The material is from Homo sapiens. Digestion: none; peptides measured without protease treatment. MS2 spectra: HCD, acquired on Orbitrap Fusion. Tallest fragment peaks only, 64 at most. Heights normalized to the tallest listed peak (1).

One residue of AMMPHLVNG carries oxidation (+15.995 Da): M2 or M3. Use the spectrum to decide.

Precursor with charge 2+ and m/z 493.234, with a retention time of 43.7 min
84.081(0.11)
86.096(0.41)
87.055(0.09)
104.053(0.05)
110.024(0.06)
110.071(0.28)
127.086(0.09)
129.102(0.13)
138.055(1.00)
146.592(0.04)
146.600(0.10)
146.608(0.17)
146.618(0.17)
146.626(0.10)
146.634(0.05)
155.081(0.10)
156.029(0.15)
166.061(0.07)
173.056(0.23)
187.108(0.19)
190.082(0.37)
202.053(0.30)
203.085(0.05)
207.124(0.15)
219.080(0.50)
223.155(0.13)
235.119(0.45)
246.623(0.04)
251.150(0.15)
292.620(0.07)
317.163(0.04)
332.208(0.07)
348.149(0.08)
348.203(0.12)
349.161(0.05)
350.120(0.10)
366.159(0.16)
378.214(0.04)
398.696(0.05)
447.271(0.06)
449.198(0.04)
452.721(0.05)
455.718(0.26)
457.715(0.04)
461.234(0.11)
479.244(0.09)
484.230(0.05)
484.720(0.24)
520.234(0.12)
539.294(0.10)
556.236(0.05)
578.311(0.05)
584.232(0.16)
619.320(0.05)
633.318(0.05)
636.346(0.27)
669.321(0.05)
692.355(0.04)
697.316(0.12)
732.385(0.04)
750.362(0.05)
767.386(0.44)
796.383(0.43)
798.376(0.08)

The answer is M2, corresponding to AM(+15.99)MPHLVNG. With the modification on M2 there is a fit to b2 at 219.080 and y7 at 767.386; with it on M3 there is not.

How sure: 99%
Assignments:
86.10 imm(L/I)
87.06 imm(N)
104.05 imm(M)
110.07 imm(H)
155.08 b2-CH4SO
173.06 y2-NH3
190.08 y2
207.12 int(PH-CO)
219.08 b2
223.16 int(HL-CO)
235.12 int(PH)
251.15 int(HL)
292.62 b5^2
348.20 int(PHL)
349.16 b6^2
350.12 b3
366.16 int(MPH)
398.70 b7^2
447.27 int(PHLV)
449.20 y8-NH3^2
455.72 b8^2
457.72 y8^2
461.23 prec-CH4SO^2
479.24 int(MPHL)
484.23 prec-H2O^2
484.72 prec-NH3^2
520.23 b5-CH4SO
539.29 y5
556.24 a5
584.23 b5
619.32 y6-NH3
633.32 b6-CH4SO
636.35 y6
669.32 a6
697.32 b6
732.39 b7-CH4SO
750.36 y7-NH3
767.39 y7
796.38 b7